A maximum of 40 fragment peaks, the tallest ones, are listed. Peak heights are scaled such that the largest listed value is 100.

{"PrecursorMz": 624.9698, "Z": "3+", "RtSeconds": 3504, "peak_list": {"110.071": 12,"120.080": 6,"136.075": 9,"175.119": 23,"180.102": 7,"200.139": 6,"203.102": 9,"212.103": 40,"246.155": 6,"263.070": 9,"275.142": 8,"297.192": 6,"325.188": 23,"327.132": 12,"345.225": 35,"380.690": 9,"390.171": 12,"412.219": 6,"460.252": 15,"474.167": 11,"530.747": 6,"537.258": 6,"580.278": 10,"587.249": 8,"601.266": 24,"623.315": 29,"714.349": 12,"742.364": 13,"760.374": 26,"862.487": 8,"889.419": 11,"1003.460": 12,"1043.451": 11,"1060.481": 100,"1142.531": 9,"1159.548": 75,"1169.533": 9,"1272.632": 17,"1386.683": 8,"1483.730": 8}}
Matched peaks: no assignments
Sequence: no peptide assigned

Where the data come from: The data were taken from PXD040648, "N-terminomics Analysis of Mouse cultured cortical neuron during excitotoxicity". The sample originates from Mus musculus. Recorded for this sample: strain: C57BL/6; material: primary cortical neurons (embryonic, 7 days in vitro); medium: neurobasal medium with B27; extract: N-terminal peptide enrichment (TAILS); fraction: fraction 2. Enzymatic digestion was performed using trypsin. Instrument: LTQ Orbitrap; fragmentation: HCD.